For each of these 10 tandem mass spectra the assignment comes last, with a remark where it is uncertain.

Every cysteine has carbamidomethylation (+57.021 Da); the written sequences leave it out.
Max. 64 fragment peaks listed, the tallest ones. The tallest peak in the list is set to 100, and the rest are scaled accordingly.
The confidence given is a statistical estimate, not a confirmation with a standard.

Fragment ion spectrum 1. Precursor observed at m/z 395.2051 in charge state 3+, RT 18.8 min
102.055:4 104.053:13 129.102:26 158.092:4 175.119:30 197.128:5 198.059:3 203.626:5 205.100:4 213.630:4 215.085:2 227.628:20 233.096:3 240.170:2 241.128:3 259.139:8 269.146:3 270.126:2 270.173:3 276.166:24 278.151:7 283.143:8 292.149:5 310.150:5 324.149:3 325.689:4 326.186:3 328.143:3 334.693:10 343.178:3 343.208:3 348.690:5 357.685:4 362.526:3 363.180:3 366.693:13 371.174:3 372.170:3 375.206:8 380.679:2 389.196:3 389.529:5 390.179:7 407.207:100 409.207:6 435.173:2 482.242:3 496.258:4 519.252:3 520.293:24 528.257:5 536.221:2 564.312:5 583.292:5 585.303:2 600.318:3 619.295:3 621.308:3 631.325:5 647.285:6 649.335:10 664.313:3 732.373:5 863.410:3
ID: KKMM[Oxidation]EIMTR [about even]; else KKM[Oxidation]MEIMTR [about even]
Too few site-determining ions to place the modification firmly.
Observed mass: 1182.593 Da
Ion assignments for the leading candidate: 407.207 is y3 | 175.119 is y1 | 129.102 is b2++ | 276.166 is y2 | 520.293 is y4 | 104.053 is immonium M | 649.335 is y5 | 259.139 is y2-NH3 | 390.179 is y3-NH3 | 647.285 is b5-NH3 | 389.529 is precursor-NH3+++ | 528.257 is y8++ | 631.325 is y5-H2O | 732.373 is y6-CH4SO | 158.092 is y1-NH3 | 496.258 is y8-CH4SO++ | 102.055 is immonium E | 205.100 is internal-MT-CO | 324.149 is b5-NH3++ | 233.096 is internal-MT | 664.313 is b5 | 519.252 is y8-H2O++ | 389.196 is y3-H2O | 863.410 is y7-CH4SO | 600.318 is b5-CH4SO | 215.085 is internal-MT-H2O | 536.221 is internal-KMM[Oxidation]E | 240.170 is b2-NH3

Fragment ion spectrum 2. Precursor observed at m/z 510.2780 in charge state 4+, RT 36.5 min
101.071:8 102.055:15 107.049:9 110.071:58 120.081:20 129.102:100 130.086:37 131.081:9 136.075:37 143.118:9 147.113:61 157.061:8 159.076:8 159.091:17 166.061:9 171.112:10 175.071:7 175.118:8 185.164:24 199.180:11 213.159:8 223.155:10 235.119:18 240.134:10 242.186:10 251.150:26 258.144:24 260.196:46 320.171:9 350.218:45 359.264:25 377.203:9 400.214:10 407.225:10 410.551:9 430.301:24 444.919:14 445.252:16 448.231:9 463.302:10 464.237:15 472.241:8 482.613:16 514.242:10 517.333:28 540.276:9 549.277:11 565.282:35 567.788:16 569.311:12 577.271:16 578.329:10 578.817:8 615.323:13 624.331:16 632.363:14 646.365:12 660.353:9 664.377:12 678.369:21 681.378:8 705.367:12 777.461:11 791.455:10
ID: RYQEKWDKLLLTSTEK [almost certain]
Molecular formula: C92H148N24O28 | Intensity explained: 45% | Bonds covered: 11 of 15 | Observed mass: 2037.083 Da | Order not fixed by the main ion series: R1-Y2, W6-K8, T14-E15
Ion assignments: 129.102 is y1-H2O | 147.113 is y1 | 130.086 is y1-NH3 | 136.075 is immonium Y | 565.282 is y5 | 258.144 is y2-H2O | 678.369 is y6 | 159.091 is immonium W | 445.252 is y11+++ | 567.788 is b8++ | 577.271 is b4 | 624.331 is b9++ | 464.237 is y4 | 102.055 is immonium E | 615.323 is b9-H2O++ | 705.367 is b5 | 549.277 is a4 | 791.455 is y7 | 660.353 is y6-H2O | 320.171 is b2 | 377.203 is y3 | 448.231 is b3 | 101.071 is immonium Q

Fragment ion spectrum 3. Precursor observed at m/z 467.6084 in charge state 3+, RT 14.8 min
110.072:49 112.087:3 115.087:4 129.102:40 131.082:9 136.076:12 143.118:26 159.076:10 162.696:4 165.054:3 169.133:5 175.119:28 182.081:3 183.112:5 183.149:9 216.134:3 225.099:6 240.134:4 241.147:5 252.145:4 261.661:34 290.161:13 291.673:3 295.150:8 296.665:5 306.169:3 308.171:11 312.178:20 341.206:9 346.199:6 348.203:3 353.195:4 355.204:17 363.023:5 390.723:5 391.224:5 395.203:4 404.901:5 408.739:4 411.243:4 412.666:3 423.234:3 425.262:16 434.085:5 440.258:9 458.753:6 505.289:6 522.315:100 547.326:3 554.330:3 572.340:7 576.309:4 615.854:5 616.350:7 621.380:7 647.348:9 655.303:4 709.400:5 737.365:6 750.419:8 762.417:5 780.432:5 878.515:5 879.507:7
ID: GLHSKKEVPIHR [almost certain]
Molecular formula: C62H105N21O16 | Intensity explained: 63% | Bonds covered: 10 of 11 | Observed mass: 1399.803 Da | Order not fixed by the main ion series: G1-L2
Ion assignments: 522.315 is y4 | 110.072 is immonium H | 261.661 is y4++ | 175.119 is y1 | 143.118 is a2 | 312.178 is y2 | 425.262 is y3 | 290.161 is b3-H2O | 308.171 is b3 | 440.258 is b8++ | 750.419 is y6 | 295.150 is y2-NH3 | 879.507 is b8 | 616.350 is y10++ iso1 | 621.380 is y5 | 225.099 is internal-HS | 505.289 is b5-H2O | 391.224 is b7++ iso1 | 390.723 is b7++ | 615.854 is y10++ | 780.432 is b7 | 878.515 is y7 | 762.417 is b7-H2O | 395.203 is b4 | 353.195 is internal-HSK | 216.134 is internal-SK | 547.326 is y9++ | 348.203 is internal-PIH | 112.087 is immonium R-NH3

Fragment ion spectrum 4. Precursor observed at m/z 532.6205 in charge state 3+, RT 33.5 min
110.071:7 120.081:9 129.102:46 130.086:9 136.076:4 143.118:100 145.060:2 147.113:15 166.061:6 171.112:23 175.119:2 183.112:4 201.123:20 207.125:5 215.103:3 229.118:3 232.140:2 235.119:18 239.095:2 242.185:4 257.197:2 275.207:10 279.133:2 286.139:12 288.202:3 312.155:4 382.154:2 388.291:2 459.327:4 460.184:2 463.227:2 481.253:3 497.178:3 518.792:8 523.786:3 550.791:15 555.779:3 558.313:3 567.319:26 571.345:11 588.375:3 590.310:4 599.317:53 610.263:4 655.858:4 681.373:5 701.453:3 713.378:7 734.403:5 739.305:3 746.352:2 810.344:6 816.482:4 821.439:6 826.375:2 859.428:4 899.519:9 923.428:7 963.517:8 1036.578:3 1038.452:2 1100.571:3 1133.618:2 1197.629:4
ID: AVDIPHM[Oxidation]DIEALKK [almost certain]
Molecular formula: C70H118N18O22S | Intensity explained: 84% | Bonds covered: 12 of 13 | Observed mass: 1594.840 Da | Order not fixed by the main ion series: A1-V2
Ion assignments: 143.118 is a2 | 599.317 is y10++ | 129.102 is y1-H2O | 567.319 is y10-CH4SO++ | 171.112 is b2 | 201.123 is internal-DI-CO | 235.119 is internal-PH | 550.791 is y9++ | 147.113 is y1 | 286.139 is b3 | 571.345 is y5-NH3 | 275.207 is y2 | 130.086 is y1-NH3 | 899.519 is y8-CH4SO | 518.792 is y9-CH4SO++ | 963.517 is y8 | 713.378 is y12++ | 110.071 is immonium H | 207.125 is internal-PH-CO | 681.373 is y12-CH4SO++ | 816.482 is y7 | 459.327 is y4 | 1197.629 is y10 | 242.185 is internal-LK | 590.310 is y10-H2O++ | 610.263 is internal-PHM[Oxidation]DI | 655.858 is y11++ | 215.103 is internal-VD | 497.178 is internal-PHM[Oxidation]D | 1100.571 is y9 | 229.118 is internal-DI | 701.453 is y6 | 739.305 is internal-PHM[Oxidation]DIE | 1036.578 is y9-CH4SO | 588.375 is y5 | 388.291 is y3 | 257.197 is y2-H2O | 463.227 is internal-DIPH | 382.154 is internal-PHM[Oxidation]

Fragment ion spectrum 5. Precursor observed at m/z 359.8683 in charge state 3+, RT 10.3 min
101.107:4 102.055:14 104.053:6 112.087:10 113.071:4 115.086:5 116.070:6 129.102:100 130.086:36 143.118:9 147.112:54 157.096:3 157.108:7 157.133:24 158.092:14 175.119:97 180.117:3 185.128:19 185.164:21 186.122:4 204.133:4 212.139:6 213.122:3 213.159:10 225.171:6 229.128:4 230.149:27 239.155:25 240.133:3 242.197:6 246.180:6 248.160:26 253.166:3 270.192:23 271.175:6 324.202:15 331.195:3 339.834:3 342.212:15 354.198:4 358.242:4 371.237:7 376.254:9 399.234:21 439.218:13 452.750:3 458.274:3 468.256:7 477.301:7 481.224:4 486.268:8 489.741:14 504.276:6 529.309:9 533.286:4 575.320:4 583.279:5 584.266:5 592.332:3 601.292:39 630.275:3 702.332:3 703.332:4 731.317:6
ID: SQNTGLTTKK [highly likely]
Molecular formula: C44H80N14O17 | Intensity explained: 39% | Bonds covered: 3 of 9 | Observed mass: 1076.583 Da | Order not fixed by the main ion series: S1-L6, T8-K9
Ion assignments: 129.102 is y1-H2O | 147.112 is y1 | 601.292 is b6 | 130.086 is y1-NH3 | 230.149 is y4-H2O++ | 239.155 is y4++ | 376.254 is y3 | 477.301 is y4 | 583.279 is b6-H2O | 584.266 is b6-NH3 | 358.242 is y3-H2O | 101.107 is immonium K | 180.117 is y3-NH3++ | 331.195 is internal-TTK

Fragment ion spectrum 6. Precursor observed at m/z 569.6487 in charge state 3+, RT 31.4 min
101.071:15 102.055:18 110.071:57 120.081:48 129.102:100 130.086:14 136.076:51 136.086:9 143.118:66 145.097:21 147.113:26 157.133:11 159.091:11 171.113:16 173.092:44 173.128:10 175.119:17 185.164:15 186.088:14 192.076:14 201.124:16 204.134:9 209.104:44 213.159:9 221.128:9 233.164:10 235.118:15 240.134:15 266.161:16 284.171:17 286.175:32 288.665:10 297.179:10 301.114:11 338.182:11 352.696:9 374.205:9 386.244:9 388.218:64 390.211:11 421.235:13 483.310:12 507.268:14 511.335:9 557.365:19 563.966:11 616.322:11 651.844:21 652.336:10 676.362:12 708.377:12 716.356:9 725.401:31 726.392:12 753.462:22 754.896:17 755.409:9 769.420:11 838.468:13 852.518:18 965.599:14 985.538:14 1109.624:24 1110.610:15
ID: AHKGQVTFLSIHPSGK [highly likely]
Molecular formula: C77H123N23O21 | Intensity explained: 41% | Bonds covered: 7 of 15 | Observed mass: 1705.924 Da | Order not fixed by the main ion series: A1-H2, K3-T7, S10-H12, P13-S14
Ion assignments: 129.102 is y1-H2O | 388.218 is y4 | 110.071 is immonium H | 120.081 is immonium F | 209.104 is b2 | 725.401 is y7 | 147.113 is y1 | 651.844 is b12-NH3++ | 101.071 is immonium Q | 130.086 is y1-NH3 | 985.538 is y9 | 507.268 is y5-H2O | 838.468 is y8 | 708.377 is y7-NH3 | 338.182 is internal-SIH | 563.966 is precursor-NH3+++ | 352.696 is b7-H2O++ | 204.134 is y2

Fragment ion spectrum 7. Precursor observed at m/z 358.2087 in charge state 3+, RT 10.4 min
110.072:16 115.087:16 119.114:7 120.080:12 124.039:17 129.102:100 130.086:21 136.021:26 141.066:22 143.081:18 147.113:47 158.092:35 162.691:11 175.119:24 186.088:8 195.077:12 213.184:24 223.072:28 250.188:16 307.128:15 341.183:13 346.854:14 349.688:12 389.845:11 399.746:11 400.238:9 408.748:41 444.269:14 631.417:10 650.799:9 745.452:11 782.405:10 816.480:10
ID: NAAANDKLKK [almost certain]
Molecular formula: C45H81N15O15 | Intensity explained: 51% | Bonds covered: 5 of 9 | Observed mass: 1071.604 Da | Order not fixed by the main ion series: N1-A2, D6-K9
Ion assignments: 129.102 is y1-H2O | 147.113 is y1 | 408.748 is y7++ | 158.092 is a2 | 130.086 is y1-NH3 | 250.188 is y4-NH3++ | 444.269 is y8++ | 745.452 is y6 | 399.746 is y7-H2O++ | 631.417 is y5 | 816.480 is y7 | 400.238 is y7-NH3++ | 186.088 is b2

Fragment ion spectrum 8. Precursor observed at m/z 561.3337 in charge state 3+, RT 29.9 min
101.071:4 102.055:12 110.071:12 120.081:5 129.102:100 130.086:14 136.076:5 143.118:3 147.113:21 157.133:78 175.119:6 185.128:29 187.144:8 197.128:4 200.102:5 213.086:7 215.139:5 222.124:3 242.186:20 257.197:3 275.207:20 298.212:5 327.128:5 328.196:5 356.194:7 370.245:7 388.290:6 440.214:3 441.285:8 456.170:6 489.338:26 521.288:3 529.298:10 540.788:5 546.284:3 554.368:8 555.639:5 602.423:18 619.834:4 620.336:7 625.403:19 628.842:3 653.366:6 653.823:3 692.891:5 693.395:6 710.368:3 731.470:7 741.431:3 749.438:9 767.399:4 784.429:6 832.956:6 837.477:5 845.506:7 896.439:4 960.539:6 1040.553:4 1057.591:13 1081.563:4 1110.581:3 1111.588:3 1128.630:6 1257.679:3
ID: AILKQAPDNEITIKK [almost certain]
Molecular formula: C75H132N20O23 | Intensity explained: 84% | Bonds covered: 13 of 14 | Observed mass: 1680.979 Da | Order not fixed by the main ion series: A1-I2
Ion assignments: 129.102 is y1-H2O | 157.133 is a2 | 185.128 is b2 | 489.338 is y4 | 147.113 is y1 | 275.207 is y2 | 242.186 is internal-LK | 625.403 is b6 | 602.423 is y5 | 130.086 is y1-NH3 | 1057.591 is y9 | 102.055 is immonium E | 529.298 is y9++ | 749.438 is y13++ | 441.285 is internal-LKQA | 554.368 is b5 | 187.144 is internal-IT-CO | 620.336 is y11-NH3++ | 845.506 is y7 | 731.470 is y6 | 213.086 is internal-PD | 370.245 is internal-LKQ | 1128.630 is y10 | 960.539 is y8 | 693.395 is y12++ iso1 | 388.290 is y3 | 456.170 is internal-PDNE | 327.128 is internal-PDN | 540.788 is b10++ | 328.196 is internal-KQA | 692.891 is y12++ | 200.102 is internal-QA | 215.139 is internal-IT | 298.212 is b3 | 837.477 is b8 | 101.071 is immonium Q | 1040.553 is y9-NH3 | 619.834 is y11-H2O++ | 197.128 is internal-IT-H2O | 257.197 is y2-H2O | 628.842 is y11++ | 1111.588 is y10-NH3

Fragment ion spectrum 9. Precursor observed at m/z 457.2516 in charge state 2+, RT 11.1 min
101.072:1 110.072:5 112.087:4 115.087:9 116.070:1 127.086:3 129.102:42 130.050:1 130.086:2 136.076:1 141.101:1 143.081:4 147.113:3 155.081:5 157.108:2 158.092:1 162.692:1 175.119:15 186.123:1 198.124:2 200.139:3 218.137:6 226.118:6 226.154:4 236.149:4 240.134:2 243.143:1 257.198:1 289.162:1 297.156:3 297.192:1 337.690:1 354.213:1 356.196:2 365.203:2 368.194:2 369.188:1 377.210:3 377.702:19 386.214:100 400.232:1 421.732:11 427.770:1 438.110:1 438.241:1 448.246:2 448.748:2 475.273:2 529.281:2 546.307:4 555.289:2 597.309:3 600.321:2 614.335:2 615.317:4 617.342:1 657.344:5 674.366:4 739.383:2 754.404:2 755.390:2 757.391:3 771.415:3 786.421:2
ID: AAPGAAGSRR [almost certain]
Molecular formula: C36H64N16O12 | Intensity explained: 65% | Bonds covered: 7 of 9 | Observed mass: 912.489 Da | Order not fixed by the main ion series: G7-R9
Ion assignments: 386.214 is y8++ | 377.702 is y8-NH3++ | 175.119 is y1 | 421.732 is y9++ | 115.087 is a2 | 226.118 is internal-APG | 155.081 is internal-PG | 657.344 is y7-NH3 | 143.081 is b2 | 112.087 is immonium R-NH3 | 674.366 is y7 | 546.307 is y5 | 771.415 is y8 | 297.156 is b4 | 377.210 is y8-H2O++ | 127.086 is internal-PG-CO | 368.194 is b5 | 739.383 is b9 | 475.273 is y4 | 529.281 is y5-NH3 | 600.321 is y6-NH3 | 240.134 is b3 | 157.108 is y1-H2O | 448.246 is precursor-H2O++ | 617.342 is y6 | 158.092 is y1-NH3 | 337.690 is y7++

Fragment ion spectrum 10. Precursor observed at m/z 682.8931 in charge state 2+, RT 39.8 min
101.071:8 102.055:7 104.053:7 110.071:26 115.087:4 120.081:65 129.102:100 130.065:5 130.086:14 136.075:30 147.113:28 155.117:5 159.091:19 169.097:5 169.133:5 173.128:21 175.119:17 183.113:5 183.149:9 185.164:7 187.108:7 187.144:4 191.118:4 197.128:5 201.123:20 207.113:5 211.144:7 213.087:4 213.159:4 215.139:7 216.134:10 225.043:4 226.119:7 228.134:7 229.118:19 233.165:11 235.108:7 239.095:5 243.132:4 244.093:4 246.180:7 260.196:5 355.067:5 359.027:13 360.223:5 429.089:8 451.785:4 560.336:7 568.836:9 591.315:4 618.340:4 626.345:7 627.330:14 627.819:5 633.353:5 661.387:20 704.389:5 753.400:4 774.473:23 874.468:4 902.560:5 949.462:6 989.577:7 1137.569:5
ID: IDFSKLTSLNVK [almost certain]
Molecular formula: C62H105N15O19 | Intensity explained: 49% | Bonds covered: 9 of 11 | Observed mass: 1363.772 Da | Order not fixed by the main ion series: F3-S4, S8-L9
Ion assignments: 129.102 is y1-H2O | 120.081 is immonium F | 147.113 is y1 | 774.473 is y7 | 661.387 is y6 | 201.123 is a2 | 229.118 is b2 | 130.086 is y1-NH3 | 568.836 is y10++ | 626.345 is y11++ | 246.180 is y2 | 560.336 is y5 | 360.223 is y3 | 704.389 is b6 | 902.560 is y8 | 451.785 is y8++ | 874.468 is b8-H2O | 591.315 is b5

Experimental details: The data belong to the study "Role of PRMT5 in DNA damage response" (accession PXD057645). Origin (species): Homo sapiens. The proteins had been digested by trypsin. Recorded with HCD fragmentation (instrument: Orbitrap Exploris 240).